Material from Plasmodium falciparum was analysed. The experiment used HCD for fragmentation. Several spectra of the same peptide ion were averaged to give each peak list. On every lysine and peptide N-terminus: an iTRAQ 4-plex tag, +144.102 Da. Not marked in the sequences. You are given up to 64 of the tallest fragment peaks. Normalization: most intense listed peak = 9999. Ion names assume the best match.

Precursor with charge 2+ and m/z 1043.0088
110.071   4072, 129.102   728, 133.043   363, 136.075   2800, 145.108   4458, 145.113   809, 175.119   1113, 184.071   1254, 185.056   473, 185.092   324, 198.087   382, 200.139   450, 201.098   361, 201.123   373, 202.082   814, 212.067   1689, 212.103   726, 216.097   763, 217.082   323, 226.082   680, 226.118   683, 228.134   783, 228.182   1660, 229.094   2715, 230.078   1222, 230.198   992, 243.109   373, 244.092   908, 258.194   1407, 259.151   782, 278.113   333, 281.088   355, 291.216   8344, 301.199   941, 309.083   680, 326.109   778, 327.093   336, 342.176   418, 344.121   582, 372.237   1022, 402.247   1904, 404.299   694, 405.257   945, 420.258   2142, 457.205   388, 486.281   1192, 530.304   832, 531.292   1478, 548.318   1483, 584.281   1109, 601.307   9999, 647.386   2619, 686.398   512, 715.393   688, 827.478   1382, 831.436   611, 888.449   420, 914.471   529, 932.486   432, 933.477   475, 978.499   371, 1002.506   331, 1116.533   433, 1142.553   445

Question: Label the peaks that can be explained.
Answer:
m/z 601.307: b(4)
m/z 291.216: y(1)
m/z 145.108: intact tag
m/z 229.094: int(NN)
m/z 647.386: y(4)
m/z 420.258: y(2)
m/z 402.247: y(2)-H2O
m/z 548.318: y(3)
m/z 531.292: y(3)-NH3
m/z 258.194: b(1)
m/z 827.478: b(6)
m/z 230.078: int(ND)
m/z 486.281: b(3)
m/z 584.281: b(4)-NH3
m/z 372.237: b(2)
m/z 230.198: a(1)
m/z 530.304: y(3)-H2O
m/z 202.082: int(ND-CO)
m/z 228.134: int(IN)
m/z 216.097: int(NT)
m/z 831.436: y(6)-H3PO4
m/z 344.121: int(NND)
m/z 933.477: y(7)-H3PO4 iso1
m/z 200.139: int(IN-CO)
m/z 932.486: y(7)-H3PO4
m/z 342.176: int(INN)
m/z 457.205: int(NNDI)
m/z 198.087: int(NT-H2O)
m/z 201.098: int(NN-CO)

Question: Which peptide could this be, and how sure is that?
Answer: INNDIINNTS(ph)DVQEK - 0.90; or INNDIINNT(ph)SDVQEK - 0.10
The peaks do not settle the modification site.